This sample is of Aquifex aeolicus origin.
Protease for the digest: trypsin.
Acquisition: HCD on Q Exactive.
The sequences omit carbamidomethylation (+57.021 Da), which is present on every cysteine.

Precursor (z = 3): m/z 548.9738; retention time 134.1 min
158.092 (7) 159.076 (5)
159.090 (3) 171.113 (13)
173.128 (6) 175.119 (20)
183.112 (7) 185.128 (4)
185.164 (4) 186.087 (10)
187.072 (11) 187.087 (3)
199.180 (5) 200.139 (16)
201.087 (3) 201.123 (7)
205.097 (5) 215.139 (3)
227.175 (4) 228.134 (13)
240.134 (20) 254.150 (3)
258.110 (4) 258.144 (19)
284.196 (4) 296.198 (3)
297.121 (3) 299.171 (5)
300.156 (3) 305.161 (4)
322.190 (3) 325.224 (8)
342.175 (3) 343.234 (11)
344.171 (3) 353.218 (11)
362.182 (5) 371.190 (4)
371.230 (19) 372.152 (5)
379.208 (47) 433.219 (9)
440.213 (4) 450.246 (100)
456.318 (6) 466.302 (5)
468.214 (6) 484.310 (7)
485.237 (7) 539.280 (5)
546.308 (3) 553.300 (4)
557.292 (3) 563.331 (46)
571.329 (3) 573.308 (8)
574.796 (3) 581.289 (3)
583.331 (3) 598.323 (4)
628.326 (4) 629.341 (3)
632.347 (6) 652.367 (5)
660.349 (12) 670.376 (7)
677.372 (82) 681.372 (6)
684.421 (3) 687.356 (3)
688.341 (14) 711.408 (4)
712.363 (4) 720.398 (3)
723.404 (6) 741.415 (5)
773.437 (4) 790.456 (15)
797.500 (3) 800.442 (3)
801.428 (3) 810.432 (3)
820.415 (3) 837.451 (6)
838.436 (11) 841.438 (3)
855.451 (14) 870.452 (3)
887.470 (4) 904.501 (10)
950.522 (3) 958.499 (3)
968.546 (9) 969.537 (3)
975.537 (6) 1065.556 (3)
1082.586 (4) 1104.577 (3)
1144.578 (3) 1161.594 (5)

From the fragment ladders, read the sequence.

Neutral mass 1643.900 Da (precursor m/z 548.9738, 3+).

Start at 19.018 (water plus a proton) and follow the y series from the C-terminus:
y1 175.119: +156.101 = R
y2 322.190: +147.071 = F
y3 379.208: +57.018 = G
y4 450.246: +71.038 = A
y5 563.331: +113.085 = L/I
y6 677.372: +114.041 = N
y7 790.456: +113.084 = L/I
y8 904.501: +114.045 = N
y9 975.537: +71.036 = A
y10 1104.577: +129.040 = E
y11 1161.594: +57.017 = G
Step from the last y ion to MH+: 483.31 = a gap, not read here

The b series is read from the N-terminus and starts from a proton (1.007):
b2 171.113: +170.106 = possibly A + V, or G + L/I
b3 258.144: +87.031 = S
b4 371.230: +113.086 = L/I
b5 484.310: +113.080 = L/I
b(n) 670.376: +186.066 = possibly W, or A + D, or E + G
b(n) 741.415: +71.039 = A
b(n) 855.451: +114.036 = N
b(n) 968.546: +113.095 = L/I
b(n) 1082.586: +114.040 = N

These singly charged ions give only part of the sequence: <gap 170.106>SLLGEANLNLAGFR. Read L as L or I.

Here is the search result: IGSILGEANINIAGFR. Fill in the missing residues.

IG accounts for the 170.106 gap (calc. 170.106).
Calculated mass 1643.900 Da; observed 1643.900 Da.

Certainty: 99%
Fragment ions:
450.246  y4
677.372  y6
379.208  y3
563.331  y5
175.119  y1
240.134  b3-H2O
371.230  b4
258.144  b3
200.139  internal NI-CO
790.456  y7
855.451  b9
228.134  internal NI
171.113  b2
660.349  y6-NH3
187.072  internal GE
343.234  a4
353.218  b4-H2O
838.436  b9-NH3
904.501  y8
186.087  internal AN
433.219  y4-NH3
968.546  b10
484.310  b5
201.123  internal SI
158.092  y1-NH3
670.376  b7
183.112  internal SI-H2O
173.128  internal SI-CO
837.451  b9-H2O
723.404  b8-H2O
975.537  y9
456.318  a5
652.367  b7-H2O
1161.594  y11
159.076  internal GE-CO
299.171  internal ANI
362.182  y3-NH3
466.302  b5-H2O
741.415  b8
372.152  internal GEAN
199.180  internal IL-CO
205.097  internal GF
305.161  y2-NH3
773.437  y7-NH3
227.175  internal IL
1082.586  b11
887.470  y8-NH3
284.196  internal ILG
258.110  internal GEA
185.128  internal IA
371.190  internal LGEA
1144.578  y11-NH3
201.087  internal EA
342.175  internal NIN
300.156  internal LGE
950.522  b10-H2O
546.308  y5-NH3
1104.577  y10
1065.556  b11-NH3
322.190  y2